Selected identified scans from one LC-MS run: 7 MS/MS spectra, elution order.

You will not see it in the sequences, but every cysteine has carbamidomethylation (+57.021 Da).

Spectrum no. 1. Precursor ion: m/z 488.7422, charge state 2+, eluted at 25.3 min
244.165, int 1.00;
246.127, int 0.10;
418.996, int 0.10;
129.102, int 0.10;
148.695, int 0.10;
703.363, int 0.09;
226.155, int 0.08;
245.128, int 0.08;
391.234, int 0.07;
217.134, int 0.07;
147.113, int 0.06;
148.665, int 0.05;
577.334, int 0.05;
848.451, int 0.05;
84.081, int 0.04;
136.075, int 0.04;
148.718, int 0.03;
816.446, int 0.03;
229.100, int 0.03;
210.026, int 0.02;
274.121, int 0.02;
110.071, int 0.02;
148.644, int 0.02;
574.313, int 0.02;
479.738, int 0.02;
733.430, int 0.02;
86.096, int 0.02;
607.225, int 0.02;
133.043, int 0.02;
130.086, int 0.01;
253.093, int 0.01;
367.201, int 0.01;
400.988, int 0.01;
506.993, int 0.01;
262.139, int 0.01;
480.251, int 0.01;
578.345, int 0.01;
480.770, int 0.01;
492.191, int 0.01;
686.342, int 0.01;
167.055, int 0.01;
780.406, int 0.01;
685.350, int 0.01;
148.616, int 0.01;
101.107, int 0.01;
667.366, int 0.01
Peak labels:
| m/z | ion |
|---|---|
| 147.113 | y1 +K |
| 574.313 | y5 |
| 703.363 | y6 +E |
| 816.446 | y7 +L |
| 274.121 | b2 +CL |
| 129.102 | y1-H2O |
| 130.086 | y1-NH3 |
| 685.350 | y6-H2O |
| 686.342 | y6-NH3 |
| 133.043 | a1 |
| 246.127 | a2 |
| 479.738 | precursor-H2O++ |
| 84.081 | Imm-K-NH3 |
| 86.096 | Imm-L/I |
| 101.107 | Imm-K |
Candidate sequences:
* CLEEQGLK (0.99)
Modified residues: only the fixed ones
Error: +0.3 ppm
Backbone bonds with an ion: 4 of 7
Protein match: CTP synthase 1 (CTPS1, P17812)
Species: Homo sapiens
Precursor neutral mass: 975.470 Da
Stretches of unproven order: E4-L7

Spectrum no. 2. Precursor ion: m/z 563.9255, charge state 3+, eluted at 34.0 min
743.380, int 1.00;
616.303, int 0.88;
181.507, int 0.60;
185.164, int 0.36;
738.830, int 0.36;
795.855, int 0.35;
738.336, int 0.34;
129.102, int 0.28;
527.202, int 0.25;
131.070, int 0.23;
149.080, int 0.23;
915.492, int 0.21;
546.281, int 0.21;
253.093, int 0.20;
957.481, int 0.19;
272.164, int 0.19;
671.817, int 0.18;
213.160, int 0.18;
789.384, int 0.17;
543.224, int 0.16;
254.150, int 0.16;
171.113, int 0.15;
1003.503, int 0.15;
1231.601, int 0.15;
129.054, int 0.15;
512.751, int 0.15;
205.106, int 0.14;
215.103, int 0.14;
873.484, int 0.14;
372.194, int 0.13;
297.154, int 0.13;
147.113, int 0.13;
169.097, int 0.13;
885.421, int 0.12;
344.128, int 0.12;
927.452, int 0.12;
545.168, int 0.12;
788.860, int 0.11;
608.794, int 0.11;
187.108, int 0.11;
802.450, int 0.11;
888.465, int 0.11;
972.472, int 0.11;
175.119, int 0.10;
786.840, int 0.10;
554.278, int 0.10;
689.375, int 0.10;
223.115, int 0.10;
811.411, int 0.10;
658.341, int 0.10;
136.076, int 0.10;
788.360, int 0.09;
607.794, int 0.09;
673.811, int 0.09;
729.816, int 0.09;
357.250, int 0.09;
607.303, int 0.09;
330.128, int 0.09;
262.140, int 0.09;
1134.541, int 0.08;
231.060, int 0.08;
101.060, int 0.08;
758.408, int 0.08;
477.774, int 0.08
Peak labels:
| m/z | ion |
|---|---|
| 147.113 | y1 +K |
| 546.281 | y6 |
| 888.465 | y9 +VDK |
| 1003.503 | y10 +D |
| 1134.541 | y11 +M |
| 1231.601 | y12 +P |
| 616.303 | y12++ |
| 738.336 | y14++ +DE |
| 795.855 | y15++ +D |
| 215.103 | b2 +VD |
| 330.128 | b3 +D |
| 129.102 | y1-H2O |
| 607.303 | y12-H2O++ |
| 607.794 | y12-NH3++ |
| 671.817 | y13-H2O++ |
| 729.816 | y14-NH3++ |
| 786.840 | y15-H2O++ |
| 187.108 | a2 |
| 344.128 | internal-PMD |
Candidate sequences:
* VDDEPMDVDKGPGSTK (0.99)
Modified residues: none
Error: -1.0 ppm
Backbone bonds with an ion: 9 of 15
Protein match: Protein Red (IK, Q13123)
Species: Homo sapiens
Precursor neutral mass: 1688.755 Da
Stretches of unproven order: V8-K10, G11-T15

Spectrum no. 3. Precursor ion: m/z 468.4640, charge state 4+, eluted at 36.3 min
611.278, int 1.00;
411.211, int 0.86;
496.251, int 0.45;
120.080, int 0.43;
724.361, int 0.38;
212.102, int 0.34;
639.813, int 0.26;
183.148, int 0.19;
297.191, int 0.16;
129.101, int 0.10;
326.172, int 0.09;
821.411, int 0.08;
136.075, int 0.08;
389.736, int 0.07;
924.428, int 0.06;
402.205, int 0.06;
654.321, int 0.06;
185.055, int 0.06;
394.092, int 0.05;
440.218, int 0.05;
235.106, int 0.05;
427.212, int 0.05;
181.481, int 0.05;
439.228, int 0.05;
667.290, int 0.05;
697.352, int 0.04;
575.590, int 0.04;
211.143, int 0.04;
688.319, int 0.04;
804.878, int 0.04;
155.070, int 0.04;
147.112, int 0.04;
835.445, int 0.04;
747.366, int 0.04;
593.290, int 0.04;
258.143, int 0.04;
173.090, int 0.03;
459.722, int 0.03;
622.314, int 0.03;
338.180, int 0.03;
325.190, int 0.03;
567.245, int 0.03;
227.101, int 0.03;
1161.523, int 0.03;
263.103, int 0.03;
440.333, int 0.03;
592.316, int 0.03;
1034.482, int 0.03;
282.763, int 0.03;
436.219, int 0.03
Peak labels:
| m/z | ion |
|---|---|
| 147.112 | y1 +K |
| 667.290 | y5 |
| 924.428 | y7 +EK |
| 639.813 | y10++ +PEK |
| 747.366 | y12++ +TN |
| 804.878 | y13++ +D |
| 263.103 | b2 +FD |
| 575.590 | b14+++ |
| 129.101 | y1-H2O |
| 258.143 | y2-H2O |
| 688.319 | y11-NH3++ |
| 235.106 | a2 |
| 120.080 | Imm-F |
Candidate sequences:
* FDDTNPEKEKEDFEK (0.90)
Modified residues: none
Error: +0.0 ppm
Backbone bonds with an ion: 6 of 14
Protein match: Bifunctional glutamate/proline--tRNA ligase (EPRS1, P07814)
Species: Homo sapiens
Precursor neutral mass: 1869.827 Da
Stretches of unproven order: F1-D2, T4-N5, P6-K8, E9-K10, E11-E14
Looks chimeric with: GGPLDGTYR, charge 2, m/z 468.23; its peaks: b3 212.102, y2 338.180, y3 439.228, y4 496.251, y5 611.278, y6 724.361, y7 821.411

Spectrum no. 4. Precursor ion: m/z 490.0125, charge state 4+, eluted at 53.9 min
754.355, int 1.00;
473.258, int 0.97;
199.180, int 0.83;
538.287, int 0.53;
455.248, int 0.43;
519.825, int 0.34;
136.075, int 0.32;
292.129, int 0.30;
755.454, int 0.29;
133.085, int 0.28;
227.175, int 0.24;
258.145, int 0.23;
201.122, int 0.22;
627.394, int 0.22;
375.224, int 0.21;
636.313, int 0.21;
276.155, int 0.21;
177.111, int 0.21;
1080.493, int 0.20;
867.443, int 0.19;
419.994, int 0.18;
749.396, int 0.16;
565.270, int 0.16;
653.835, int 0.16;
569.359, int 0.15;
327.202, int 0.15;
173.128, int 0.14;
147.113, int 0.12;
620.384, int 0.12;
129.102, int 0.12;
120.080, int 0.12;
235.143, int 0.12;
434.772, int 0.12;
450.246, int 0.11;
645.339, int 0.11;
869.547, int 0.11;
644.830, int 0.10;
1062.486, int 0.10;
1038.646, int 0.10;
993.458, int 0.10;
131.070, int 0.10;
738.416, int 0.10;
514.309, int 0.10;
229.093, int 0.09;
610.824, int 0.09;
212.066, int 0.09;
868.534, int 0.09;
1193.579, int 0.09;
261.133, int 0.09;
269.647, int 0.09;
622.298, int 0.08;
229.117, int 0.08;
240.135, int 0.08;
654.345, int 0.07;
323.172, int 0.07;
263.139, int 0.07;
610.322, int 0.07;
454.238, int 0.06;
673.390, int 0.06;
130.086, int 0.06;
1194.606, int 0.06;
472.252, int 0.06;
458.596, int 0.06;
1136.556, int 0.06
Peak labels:
| m/z | ion |
|---|---|
| 147.113 | y1 +K |
| 276.155 | y2 +E |
| 375.224 | y3 +V |
| 538.287 | y4 +Y |
| 269.647 | y4++ |
| 1136.556 | y10 |
| 227.175 | b2 +II |
| 610.322 | b11++ |
| 653.835 | b12++ +S |
| 129.102 | y1-H2O |
| 130.086 | y1-NH3 |
| 258.145 | y2-H2O |
| 261.133 | y4-NH3++ |
| 644.830 | b12-H2O++ |
| 199.180 | a2 |
| 136.075 | Imm-Y |
| 610.824 | b11++ isotope |
Candidate sequences:
* IITVEKHPDADSLYVEK (0.99)
Modified residues: none
Error: +0.2 ppm
Backbone bonds with an ion: 8 of 16
Protein match: Tyrosine--tRNA ligase, cytoplasmic (YARS1, P54577)
Species: Homo sapiens
Precursor neutral mass: 1956.021 Da
Stretches of unproven order: T3-H7, P8-D11
Looks chimeric with: NNTVGLIQLNRPK, charge 3, m/z 489.62; its peaks: b2 229.093, y4 514.309, y5 627.394, y6 755.454, y7 868.534, y9 1038.646

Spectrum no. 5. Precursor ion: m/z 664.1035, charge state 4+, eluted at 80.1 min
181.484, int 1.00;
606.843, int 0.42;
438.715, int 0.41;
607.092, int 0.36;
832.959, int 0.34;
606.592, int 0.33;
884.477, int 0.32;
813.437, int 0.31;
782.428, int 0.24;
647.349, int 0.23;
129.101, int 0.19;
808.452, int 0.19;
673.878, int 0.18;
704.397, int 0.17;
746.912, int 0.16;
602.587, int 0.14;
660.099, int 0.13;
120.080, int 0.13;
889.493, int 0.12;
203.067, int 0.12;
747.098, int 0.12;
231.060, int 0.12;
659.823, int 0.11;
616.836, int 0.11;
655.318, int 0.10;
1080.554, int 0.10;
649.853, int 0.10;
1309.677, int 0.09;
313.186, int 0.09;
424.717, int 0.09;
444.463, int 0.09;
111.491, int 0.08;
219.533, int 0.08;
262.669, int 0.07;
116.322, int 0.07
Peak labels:
| m/z | ion |
|---|---|
| 262.669 | y4++ |
| 813.437 | y7 +GMT |
| 884.477 | y8 +A |
| 616.836 | y11++ +GYK |
| 746.912 | y13++ +FL |
| 782.428 | y14++ +A |
| 832.959 | y15++ +T |
| 889.493 | y16++ +L |
| 704.397 | y19+++ +PVH |
| 747.098 | y20+++ +K |
| 808.452 | y22+++ +PS |
| 606.592 | y22++++ |
| 231.060 | b2 +DD |
| 438.715 | b8++ |
| 203.067 | a2 |
| 313.186 | internal-PSK |
| 120.080 | Imm-F |
| 606.843 | y22++++ isotope |
| 607.092 | y22++++ 2nd isotope |
Candidate sequences:
* DDPSKPVHLTAFLGYKAGMTHIVR (0.90)
Modified residues: none
Error: +0.1 ppm
Backbone bonds with an ion: 11 of 23
Protein match: Large ribosomal subunit protein uL3 (RPL3, P39023)
Species: Homo sapiens
Precursor neutral mass: 2652.385 Da
Stretches of unproven order: P3-S4, P6-H8, F12-L13, G14-K16, G18-T20, H21-R24

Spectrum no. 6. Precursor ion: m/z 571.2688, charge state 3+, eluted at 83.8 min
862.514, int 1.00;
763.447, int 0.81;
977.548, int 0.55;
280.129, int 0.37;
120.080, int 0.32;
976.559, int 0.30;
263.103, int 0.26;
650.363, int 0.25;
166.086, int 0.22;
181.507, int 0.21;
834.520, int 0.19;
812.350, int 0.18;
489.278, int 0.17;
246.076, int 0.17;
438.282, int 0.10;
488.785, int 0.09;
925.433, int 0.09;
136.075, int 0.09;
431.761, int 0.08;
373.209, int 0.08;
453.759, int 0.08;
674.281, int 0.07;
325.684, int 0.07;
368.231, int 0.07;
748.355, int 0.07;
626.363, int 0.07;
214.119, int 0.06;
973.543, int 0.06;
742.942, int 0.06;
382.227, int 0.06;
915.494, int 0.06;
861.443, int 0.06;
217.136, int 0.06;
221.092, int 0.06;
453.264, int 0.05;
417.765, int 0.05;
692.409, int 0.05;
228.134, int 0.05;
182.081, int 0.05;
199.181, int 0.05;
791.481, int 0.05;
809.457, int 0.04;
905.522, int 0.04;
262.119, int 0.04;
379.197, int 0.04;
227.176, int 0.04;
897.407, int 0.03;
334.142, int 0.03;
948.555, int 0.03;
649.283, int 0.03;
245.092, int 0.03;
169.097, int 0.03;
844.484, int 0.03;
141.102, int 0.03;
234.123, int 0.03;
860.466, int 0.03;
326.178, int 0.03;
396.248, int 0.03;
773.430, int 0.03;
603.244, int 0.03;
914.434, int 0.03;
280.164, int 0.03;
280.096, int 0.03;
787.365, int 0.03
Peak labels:
| m/z | ion |
|---|---|
| 373.209 | y3 +PEK |
| 649.283 | y5 +M[Oxidation]E |
| 812.350 | y6 +Y |
| 925.433 | y7 +I |
| 603.244 | b6 |
| 674.281 | b7 +A |
| 787.365 | b8 +L |
| 748.355 | y6-CH4SO |
| 217.136 | a2 |
| 136.075 | Imm-Y |
Candidate sequences:
* MIDAGDALIYM[Oxidation]EPEK (0.90)
Modified residues: oxidation on M11
Error: +0.1 ppm
Backbone bonds with an ion: 6 of 14
Protein match: Leucine--tRNA ligase, cytoplasmic (LARS1, Q9P2J5)
Species: Homo sapiens
Precursor neutral mass: 1710.785 Da
Stretches of unproven order: M1-D6, M11-E12, P13-K15

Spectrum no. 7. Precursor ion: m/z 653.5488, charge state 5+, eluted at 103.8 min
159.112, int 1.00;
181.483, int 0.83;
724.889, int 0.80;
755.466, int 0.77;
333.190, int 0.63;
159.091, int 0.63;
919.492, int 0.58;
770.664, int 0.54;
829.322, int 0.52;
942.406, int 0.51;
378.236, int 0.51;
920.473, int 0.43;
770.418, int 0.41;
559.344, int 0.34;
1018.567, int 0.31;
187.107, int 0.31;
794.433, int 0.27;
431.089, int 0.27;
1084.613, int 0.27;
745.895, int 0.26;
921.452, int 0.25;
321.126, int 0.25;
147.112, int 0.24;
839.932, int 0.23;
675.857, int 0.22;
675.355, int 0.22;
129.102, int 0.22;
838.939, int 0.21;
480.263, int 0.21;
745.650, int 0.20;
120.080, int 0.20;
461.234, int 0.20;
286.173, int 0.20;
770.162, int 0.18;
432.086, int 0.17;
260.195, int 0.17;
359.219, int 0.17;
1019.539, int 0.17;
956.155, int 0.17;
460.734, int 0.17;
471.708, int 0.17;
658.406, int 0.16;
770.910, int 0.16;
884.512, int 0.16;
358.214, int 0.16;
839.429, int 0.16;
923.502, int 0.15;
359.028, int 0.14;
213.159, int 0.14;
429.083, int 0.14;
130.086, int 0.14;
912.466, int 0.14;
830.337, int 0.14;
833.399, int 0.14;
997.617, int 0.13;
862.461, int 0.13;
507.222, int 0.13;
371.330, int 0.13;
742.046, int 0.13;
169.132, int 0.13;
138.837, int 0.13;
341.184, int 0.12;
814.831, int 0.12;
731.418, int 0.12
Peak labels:
| m/z | ion |
|---|---|
| 147.112 | y1 +K |
| 260.195 | y2 +L |
| 559.344 | y5 +AVE |
| 658.406 | y6 +V |
| 755.466 | y7 +P |
| 378.236 | y7++ |
| 884.512 | y8 +E |
| 1084.613 | y10 +SL |
| 745.895 | y13++ +DKY |
| 794.433 | y14++ +P |
| 187.107 | b2 +SV |
| 286.173 | b3 +V |
| 675.355 | b13++ |
| 724.889 | b14++ +V |
| 838.939 | b16++ +PM |
| 129.102 | y1-H2O |
| 130.086 | y1-NH3 |
| 159.112 | a2 |
| 341.184 | internal-PDK |
| 675.857 | b13++ isotope |
Candidate sequences:
* SVVLMSHLGRPDGVPMPDKYSLEPVAVELK (0.90)
Modified residues: none
Error: -0.5 ppm
Backbone bonds with an ion: 13 of 29
Protein match: Phosphoglycerate kinase 1 (PGK1, P00558)
Species: Homo sapiens
Precursor neutral mass: 3262.708 Da
Stretches of unproven order: S1-V2, L4-G13, P15-M16, D18-Y20, S21-L22, A26-E28

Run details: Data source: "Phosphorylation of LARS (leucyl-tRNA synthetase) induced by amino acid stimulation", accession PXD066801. Species sampled: Homo sapiens. The study asks which post-translational modifications leucyl-tRNA synthetase (LARS) acquires when cells are stimulated with amino acids, linked to its lysosomal, mTORC1-activating role. FLAG-tagged LARS expressed in HEK293T cells was affinity-purified after 24 h amino acid starvation or after 1 h amino acid restimulation, and the LARS gel band was analysed for phosphorylation. Conditions of this sample: strain: HEK293T; material: cells; genotype: overexpression of FLAG-tagged LARS; extract: anti-FLAG affinity purification, in-gel digest of LARS band. Enzymatic digestion was performed using trypsin. Recorded on Orbitrap Eclipse.